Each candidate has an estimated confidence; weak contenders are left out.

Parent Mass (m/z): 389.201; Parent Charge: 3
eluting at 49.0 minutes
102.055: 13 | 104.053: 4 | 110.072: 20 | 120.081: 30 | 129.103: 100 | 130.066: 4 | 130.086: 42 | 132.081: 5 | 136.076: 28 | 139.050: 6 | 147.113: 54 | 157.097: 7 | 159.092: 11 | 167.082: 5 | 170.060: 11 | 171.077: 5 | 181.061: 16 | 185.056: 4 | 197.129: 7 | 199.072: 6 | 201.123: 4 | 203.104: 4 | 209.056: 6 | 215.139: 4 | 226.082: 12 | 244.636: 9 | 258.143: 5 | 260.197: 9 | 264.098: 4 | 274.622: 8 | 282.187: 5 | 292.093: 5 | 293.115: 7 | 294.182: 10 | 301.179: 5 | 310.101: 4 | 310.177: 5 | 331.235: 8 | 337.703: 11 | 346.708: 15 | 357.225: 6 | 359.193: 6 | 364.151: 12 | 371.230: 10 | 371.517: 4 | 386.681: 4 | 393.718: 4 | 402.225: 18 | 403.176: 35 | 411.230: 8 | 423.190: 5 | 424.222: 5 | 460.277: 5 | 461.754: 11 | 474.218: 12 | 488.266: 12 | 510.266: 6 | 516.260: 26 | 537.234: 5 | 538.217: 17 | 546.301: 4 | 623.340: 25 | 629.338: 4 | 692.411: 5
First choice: ENTEERLFK [99%]
Molecular formula: C50H80N14O18 | Matched intensity: 45% | Observed mass: 1164.581 Da | Residues whose order the peaks leave open: E1-N2, R6-L7
Annotation:
* 102.055 = a1
* 120.081 = Imm-F
* 129.103 = y1-H2O
* 130.086 = y1-NH3
* 147.113 = y1
* 226.082 = b2-H2O
* 282.187 = y4^2
* 294.182 = y2
* 337.703 = y5-H2O^2
* 346.708 = y5^2
* 402.225 = y6-H2O^2
* 411.230 = y6^2
* 461.754 = y7^2
* 510.266 = y8-NH3^2
* 546.301 = int(ERLF)
* 692.411 = y5

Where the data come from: Species of origin: Homo sapiens. Sample conditions: method: Q Exactive, LC-MS/MS. Enzymatic digestion was performed using trypsin. Fragmented by HCD.